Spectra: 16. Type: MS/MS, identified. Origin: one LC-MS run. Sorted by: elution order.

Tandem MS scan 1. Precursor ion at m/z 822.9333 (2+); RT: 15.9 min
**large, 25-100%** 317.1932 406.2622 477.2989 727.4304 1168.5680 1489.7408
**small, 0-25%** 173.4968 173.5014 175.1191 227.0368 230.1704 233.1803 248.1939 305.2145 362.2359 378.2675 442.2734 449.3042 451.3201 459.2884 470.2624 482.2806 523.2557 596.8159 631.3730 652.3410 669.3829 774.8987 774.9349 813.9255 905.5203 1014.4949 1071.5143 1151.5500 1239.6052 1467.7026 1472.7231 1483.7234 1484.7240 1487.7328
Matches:
  [+304.2071]-TAPGPGTAQAGDAAR (very likely, 90%)
Annotated peaks:
ion	m/z
y1+	175.1191
cleaved tag	305.2145
y3+	317.1932
a1+	378.2675
b1+	406.2622
a2+	449.3042
b2-H2O+	459.2884
b2+	477.2989
b4+	631.3730
p-H2O++	813.9255
y11+	1014.4949
y12+	1071.5143
y13-NH3+	1151.5500
y13+	1168.5680
y14+	1239.6052

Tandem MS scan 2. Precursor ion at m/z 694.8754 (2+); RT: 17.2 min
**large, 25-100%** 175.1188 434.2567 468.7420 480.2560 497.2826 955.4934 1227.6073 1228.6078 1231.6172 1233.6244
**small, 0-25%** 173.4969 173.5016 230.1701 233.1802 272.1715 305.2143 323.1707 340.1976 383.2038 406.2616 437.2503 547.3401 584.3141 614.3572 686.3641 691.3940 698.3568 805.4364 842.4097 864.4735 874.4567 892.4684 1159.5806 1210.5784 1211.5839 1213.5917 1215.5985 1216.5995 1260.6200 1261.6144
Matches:
  [+304.2071]-ELGSNSPPQR (near certain, 99%)
Annotated peaks:
ion	m/z
y1+	175.1188
cleaved tag	305.2143
int. PPQ	323.1707
y3-NH3+	383.2038
a1+	406.2616
b1+	434.2567
y4-NH3+	480.2560
y4+	497.2826
b2+	547.3401
y5+	584.3141
p-NH3++	686.3641
b4+	691.3940
y6+	698.3568
b5+	805.4364
y8+	842.4097
a6+	864.4735
b6-H2O+	874.4567
b6+	892.4684
y9+	955.4934

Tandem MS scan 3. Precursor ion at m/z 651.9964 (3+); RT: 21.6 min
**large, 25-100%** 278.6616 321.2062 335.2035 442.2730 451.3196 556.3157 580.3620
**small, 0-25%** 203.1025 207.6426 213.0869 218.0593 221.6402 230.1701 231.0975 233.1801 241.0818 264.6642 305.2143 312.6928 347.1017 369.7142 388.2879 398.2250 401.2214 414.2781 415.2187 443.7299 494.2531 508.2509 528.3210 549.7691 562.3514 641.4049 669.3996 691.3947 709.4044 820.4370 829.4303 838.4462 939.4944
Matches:
  [+304.2071]-HNLC[+57.0215]GETEEEK[+304.2071] (near certain, 99%)
Annotated peaks:
ion	m/z
int. ET-CO	203.1025
int. ET-H2O	213.0869
int. C[+57.0215]G	218.0593
b1++	221.6402
int. ET	231.0975
b2++	278.6616
cleaved tag	305.2143
b3++	335.2035
int. C[+57.0215]GE	347.1017
a1+	414.2781
b4++	415.2187
b1+	442.2730
b5++	443.7299
y1+	451.3196
b6++	508.2509
a2+	528.3210
b7-H2O++	549.7691
b2+	556.3157
y2-H2O+	562.3514
y2+	580.3620
a3+	641.4049
b3+	669.3996
y3-H2O+	691.3947
y3+	709.4044
y4-H2O+	820.4370
b4+	829.4303
y4+	838.4462
y5+	939.4944

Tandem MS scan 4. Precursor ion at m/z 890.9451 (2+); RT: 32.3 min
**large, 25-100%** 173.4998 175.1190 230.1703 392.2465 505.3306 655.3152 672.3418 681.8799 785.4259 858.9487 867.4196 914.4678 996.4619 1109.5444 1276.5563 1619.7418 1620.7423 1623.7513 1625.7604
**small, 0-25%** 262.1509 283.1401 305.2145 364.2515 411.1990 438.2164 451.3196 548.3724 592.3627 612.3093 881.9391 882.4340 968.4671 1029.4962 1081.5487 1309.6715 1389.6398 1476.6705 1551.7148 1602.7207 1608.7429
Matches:
  [+304.2071]-SISC[+57.0215]DEIPGQQSR (near certain, 99%)
Annotated peaks:
ion	m/z
y1+	175.1190
y2+	262.1509
int. PGQ	283.1401
cleaved tag	305.2145
a1+	364.2515
b1+	392.2465
int. PGQQ	411.1990
b2+	505.3306
b3+	592.3627
y6-NH3+	655.3152
y6+	672.3418
y7+	785.4259
b5+	867.4196
p-H2O++	881.9391
p-NH3++	882.4340
y8+	914.4678
a6+	968.4671
b6+	996.4619
y9+	1029.4962
a7+	1081.5487
b7+	1109.5444
y11+	1276.5563
y12+	1389.6398

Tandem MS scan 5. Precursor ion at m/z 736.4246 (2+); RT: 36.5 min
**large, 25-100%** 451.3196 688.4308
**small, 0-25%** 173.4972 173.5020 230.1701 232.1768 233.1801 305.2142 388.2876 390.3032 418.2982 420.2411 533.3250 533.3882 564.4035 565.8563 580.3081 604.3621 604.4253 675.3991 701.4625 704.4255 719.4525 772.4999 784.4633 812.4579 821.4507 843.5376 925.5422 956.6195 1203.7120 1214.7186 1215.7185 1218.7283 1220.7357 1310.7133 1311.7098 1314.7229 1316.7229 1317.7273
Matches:
  [+304.2071]-SGMLQAEK[+304.2071] (very likely, 90%)
Annotated peaks:
ion	m/z
cleaved tag	305.2142
y1+	451.3196
b3+	580.3081
b5+	821.4507

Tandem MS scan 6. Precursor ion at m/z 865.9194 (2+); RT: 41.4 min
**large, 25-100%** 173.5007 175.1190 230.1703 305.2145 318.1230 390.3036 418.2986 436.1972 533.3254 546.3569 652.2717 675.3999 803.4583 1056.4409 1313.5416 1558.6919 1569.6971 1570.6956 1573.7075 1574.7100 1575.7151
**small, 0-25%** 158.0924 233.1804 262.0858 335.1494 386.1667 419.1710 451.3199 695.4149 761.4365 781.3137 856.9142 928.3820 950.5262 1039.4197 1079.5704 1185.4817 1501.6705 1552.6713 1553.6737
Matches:
  [+304.2071]-LQEQFESETC[+57.0215]R (near certain, 99%)
Annotated peaks:
ion	m/z
y1-NH3+	158.0924
y1+	175.1190
int. TC[+57.0215]	262.0858
cleaved tag	305.2145
y2-NH3+	318.1230
y2+	335.1494
int. QEQ	386.1667
a1+	390.3036
b1+	418.2986
y3-NH3+	419.1710
y3+	436.1972
b2+	546.3569
y5+	652.2717
b3+	675.3999
y6+	781.3137
b4+	803.4583
p-H2O++	856.9142
y7+	928.3820
b5+	950.5262
y8-NH3+	1039.4197
y8+	1056.4409
b6+	1079.5704
y9+	1185.4817
y10+	1313.5416

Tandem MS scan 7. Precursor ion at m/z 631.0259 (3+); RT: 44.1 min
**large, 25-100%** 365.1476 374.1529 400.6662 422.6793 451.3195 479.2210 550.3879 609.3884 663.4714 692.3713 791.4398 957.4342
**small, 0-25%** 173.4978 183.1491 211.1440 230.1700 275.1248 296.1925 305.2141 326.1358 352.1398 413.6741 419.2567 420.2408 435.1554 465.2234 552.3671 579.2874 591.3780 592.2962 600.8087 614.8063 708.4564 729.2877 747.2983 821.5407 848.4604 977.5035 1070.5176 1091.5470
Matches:
  [+304.2071]-NC[+57.0215]LVGENHLVK[+304.2071] (near certain, 99%)
Annotated peaks:
ion	m/z
cleaved tag	305.2141
b1+	419.2567
y1+	451.3195
y2+	550.3879
b2+	579.2874
b8++	614.8063
y3+	663.4714
b3+	692.3713
b4+	791.4398
b5+	848.4604
b6+	977.5035
b7+	1091.5470

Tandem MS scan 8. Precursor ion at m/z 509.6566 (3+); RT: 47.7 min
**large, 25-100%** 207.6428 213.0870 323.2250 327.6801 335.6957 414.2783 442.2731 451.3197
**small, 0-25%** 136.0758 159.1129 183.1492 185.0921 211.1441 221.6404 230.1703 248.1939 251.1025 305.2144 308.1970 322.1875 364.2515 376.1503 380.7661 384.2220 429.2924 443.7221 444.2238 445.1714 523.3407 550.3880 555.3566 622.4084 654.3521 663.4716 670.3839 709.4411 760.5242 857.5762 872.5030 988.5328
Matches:
  [+304.2071]-HIDPPLVK[+304.2071] (near certain, 99%)
Annotated peaks:
ion	m/z
int. PL-CO	183.1492
int. DP-CO	185.0921
int. PL	211.1441
int. DP	213.0870
b1++	221.6404
cleaved tag	305.2144
int. PPL	308.1970
b3++	335.6957
y4++	380.7661
b4++	384.2220
a1+	414.2783
y5++	429.2924
b1+	442.2731
y1+	451.3197
y2+	550.3880
b2+	555.3566
y3+	663.4716
b3+	670.3839
y4+	760.5242
y5+	857.5762

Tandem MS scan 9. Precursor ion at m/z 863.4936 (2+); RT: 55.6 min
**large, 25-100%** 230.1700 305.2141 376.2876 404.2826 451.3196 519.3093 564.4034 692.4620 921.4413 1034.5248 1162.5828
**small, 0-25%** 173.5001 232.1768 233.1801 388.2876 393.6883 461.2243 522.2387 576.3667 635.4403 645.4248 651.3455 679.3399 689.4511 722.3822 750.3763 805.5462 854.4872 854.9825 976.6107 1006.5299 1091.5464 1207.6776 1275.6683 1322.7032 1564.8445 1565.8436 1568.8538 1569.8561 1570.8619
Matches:
  [+304.2071]-VDC[+57.0215]ANGIGALK[+304.2071] (near certain, 99%)
Annotated peaks:
ion	m/z
cleaved tag	305.2141
a1+	376.2876
b1+	404.2826
y1+	451.3196
b2+	519.3093
y2+	564.4034
y3+	635.4403
a3+	651.3455
b3+	679.3399
y4+	692.4620
a4+	722.3822
b4+	750.3763
y5+	805.5462
p-H2O++	854.4872
p-NH3++	854.9825
b6+	921.4413
y7+	976.6107
a7+	1006.5299
b7+	1034.5248
b8+	1091.5464
b9+	1162.5828
y9+	1207.6776
b10+	1275.6683
y10+	1322.7032

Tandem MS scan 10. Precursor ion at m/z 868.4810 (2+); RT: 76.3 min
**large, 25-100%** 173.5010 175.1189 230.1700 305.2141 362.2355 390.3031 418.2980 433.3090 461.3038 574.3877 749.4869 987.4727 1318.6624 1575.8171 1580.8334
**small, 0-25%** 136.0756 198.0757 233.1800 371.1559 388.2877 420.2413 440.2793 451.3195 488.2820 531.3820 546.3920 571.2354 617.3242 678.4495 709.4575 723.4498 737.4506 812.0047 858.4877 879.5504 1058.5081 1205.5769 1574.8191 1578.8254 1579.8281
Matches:
  [+304.2071]-ILFAPGSEEAIER (near certain, 99%)
Annotated peaks:
ion	m/z
y1+	175.1189
cleaved tag	305.2141
int. PGSE	371.1559
a1+	390.3031
b1+	418.2980
y4+	488.2820
b2+	531.3820
int. PGSEEA	571.2354
y5+	617.3242
b3+	678.4495
b4+	749.4869
y9+	987.4727
y10+	1058.5081
y11+	1205.5769
y12+	1318.6624

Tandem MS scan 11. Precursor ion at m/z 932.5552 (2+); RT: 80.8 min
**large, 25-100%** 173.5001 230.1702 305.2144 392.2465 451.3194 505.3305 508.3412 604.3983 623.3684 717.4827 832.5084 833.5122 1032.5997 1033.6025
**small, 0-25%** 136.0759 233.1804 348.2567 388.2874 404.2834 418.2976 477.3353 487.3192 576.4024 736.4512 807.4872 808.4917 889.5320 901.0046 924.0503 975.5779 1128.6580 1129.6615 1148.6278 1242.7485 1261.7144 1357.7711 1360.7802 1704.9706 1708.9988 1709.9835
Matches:
  [+304.2071]-SLVLDGPAALDGK[+304.2071] (near certain, 99%)
Annotated peaks:
ion	m/z
cleaved tag	305.2144
b1+	392.2465
y1+	451.3194
a2+	477.3353
b2-H2O+	487.3192
b2+	505.3305
y2+	508.3412
a3+	576.4024
b3+	604.3983
y3+	623.3684
b4+	717.4827
y4+	736.4512
y5+	807.4872
b5+	832.5084
b5+ isotope	833.5122
b6+	889.5320
p-NH3++	924.0503
y7+	975.5779
y8+	1032.5997
b9+	1128.6580
b9+ isotope	1129.6615

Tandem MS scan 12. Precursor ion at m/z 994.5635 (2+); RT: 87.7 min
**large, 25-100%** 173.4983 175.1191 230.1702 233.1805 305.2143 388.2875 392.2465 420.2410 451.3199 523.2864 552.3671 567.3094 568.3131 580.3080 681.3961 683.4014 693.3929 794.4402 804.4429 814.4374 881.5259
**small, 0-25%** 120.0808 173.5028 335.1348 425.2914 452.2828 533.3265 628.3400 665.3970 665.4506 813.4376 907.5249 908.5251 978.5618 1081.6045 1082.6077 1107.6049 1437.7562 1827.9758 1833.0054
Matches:
  [+304.2071]-SMGLTLAESELTK[+304.2071] (near certain, 99%)
Annotated peaks:
ion	m/z
cleaved tag	305.2143
b1+	392.2465
y1+	451.3199
b2+	523.2864
y2+	552.3671
b3+	580.3080
a4+	665.3970
y3+	665.4506
b4+	693.3929
b5+	794.4402
y5+	881.5259
b6+	907.5249
b6+ isotope	908.5251
b7+	978.5618
y7+	1081.6045
y7+ isotope	1082.6077
b8+	1107.6049

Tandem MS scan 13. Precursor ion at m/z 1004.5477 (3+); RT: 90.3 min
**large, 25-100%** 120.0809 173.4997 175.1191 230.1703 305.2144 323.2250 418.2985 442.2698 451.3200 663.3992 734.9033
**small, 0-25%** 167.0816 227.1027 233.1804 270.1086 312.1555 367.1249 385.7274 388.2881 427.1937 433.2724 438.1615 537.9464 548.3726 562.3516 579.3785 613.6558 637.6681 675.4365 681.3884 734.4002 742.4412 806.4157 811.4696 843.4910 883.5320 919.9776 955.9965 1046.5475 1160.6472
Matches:
  [+304.2071]-LHTNLLC[+57.0215]PVDVADVPEGTLPDK[+304.2071] (very likely, 90%)
Annotated peaks:
ion	m/z
cleaved tag	305.2144
int. PVD	312.1555
b4++	385.7274
b1+	418.2985
b5++	442.2698
y1+	451.3200
y3+	663.3992
b10++	734.4002
b5+	883.5320
y8+	1160.6472

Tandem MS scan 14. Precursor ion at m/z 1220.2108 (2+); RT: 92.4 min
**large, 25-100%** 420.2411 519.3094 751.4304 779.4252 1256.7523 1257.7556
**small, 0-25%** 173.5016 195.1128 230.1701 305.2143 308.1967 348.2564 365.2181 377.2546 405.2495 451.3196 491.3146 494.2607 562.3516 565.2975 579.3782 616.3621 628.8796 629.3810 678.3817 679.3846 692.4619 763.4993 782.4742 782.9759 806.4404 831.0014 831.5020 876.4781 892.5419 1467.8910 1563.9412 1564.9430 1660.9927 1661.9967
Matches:
  [+304.2071]-DVPYPPPLPPAVEAIQK[+304.2071] (near certain, 99%)
Annotated peaks:
ion	m/z
int. PP	195.1128
cleaved tag	305.2143
int. PPL	308.1967
int. PPAV	365.2181
int. PPPL	405.2495
b1+	420.2411
y1+	451.3196
a2+	491.3146
int. PPAVE	494.2607
b2+	519.3094
y2-NH3+	562.3516
int. PPAVEA	565.2975
y2+	579.3782
b3+	616.3621
y9++	628.8796
y9++ isotope	629.3810
y3+	692.4619
a4+	751.4304
y4+	763.4993
b4+	779.4252
y12++	782.4742
y13++	831.0014
y13++ isotope	831.5020
b5+	876.4781
y5+	892.5419
y9+	1256.7523
y9+ isotope	1257.7556
y12+	1563.9412
y12+ isotope	1564.9430
y13+	1660.9927
y13+ isotope	1661.9967

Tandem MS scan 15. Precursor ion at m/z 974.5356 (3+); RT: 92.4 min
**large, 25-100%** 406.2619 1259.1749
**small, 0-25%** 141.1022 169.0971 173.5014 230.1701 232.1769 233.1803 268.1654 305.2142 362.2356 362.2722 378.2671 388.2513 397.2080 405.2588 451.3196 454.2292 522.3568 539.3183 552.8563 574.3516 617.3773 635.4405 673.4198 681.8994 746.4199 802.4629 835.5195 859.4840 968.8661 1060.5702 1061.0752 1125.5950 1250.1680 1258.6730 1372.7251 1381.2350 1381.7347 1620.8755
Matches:
  [+304.2071]-TPAVEGLTEVEEEELRAELAK[+304.2071] (near certain, 99%)
Annotated peaks:
ion	m/z
int. PA-CO	141.1022
int. PA	169.0971
int. PAV	268.1654
cleaved tag	305.2142
a1+	378.2671
int. PAVE	397.2080
b1+	406.2619
y1+	451.3196
int. PAVEG	454.2292
y2+	522.3568
y7++	552.8563
b3+	574.3516
y8++	617.3773
y3+	635.4405
b4+	673.4198
y9++	681.8994
y10++	746.4199
b5+	802.4629
y5+	835.5195
b6+	859.4840
p-NH3+++	968.8661
y16++	1060.5702
y16++ isotope	1061.0752
y20-NH3++	1250.1680
y20++	1258.6730
y11+	1620.8755

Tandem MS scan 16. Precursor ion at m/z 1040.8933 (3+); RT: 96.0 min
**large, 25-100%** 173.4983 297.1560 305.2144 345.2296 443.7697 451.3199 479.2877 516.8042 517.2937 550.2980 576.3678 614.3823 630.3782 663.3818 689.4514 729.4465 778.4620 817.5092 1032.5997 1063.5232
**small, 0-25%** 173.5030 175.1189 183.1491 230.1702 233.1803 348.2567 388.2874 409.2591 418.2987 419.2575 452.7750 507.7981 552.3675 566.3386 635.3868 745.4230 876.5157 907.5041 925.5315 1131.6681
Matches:
  [+304.2071]-ISALQSAGVIVSMSPAQLGTC[+57.0215]MYK[+304.2071] (very likely, 90%)
Annotated peaks:
ion	m/z
int. PAQ	297.1560
cleaved tag	305.2144
b1+	418.2987
y1+	451.3199
b3+	576.3678
y2+	614.3823
b4+	689.4514
y3+	745.4230
b5+	817.5092
b8+	1032.5997
y6+	1063.5232
b9+	1131.6681

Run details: This sample is of Rattus norvegicus origin. Whole brain lysed in urea, Lys-C and trypsin digestion, 11-plex or 16-plex TMT labelling, offline basic reversed-phase fractionation, acidic LC-MS/MS on Orbitrap Fusion. The sample: material: whole brain. The peptides come from proteins digested with trypsin. Instrument = Orbitrap Fusion; fragmentation = HCD.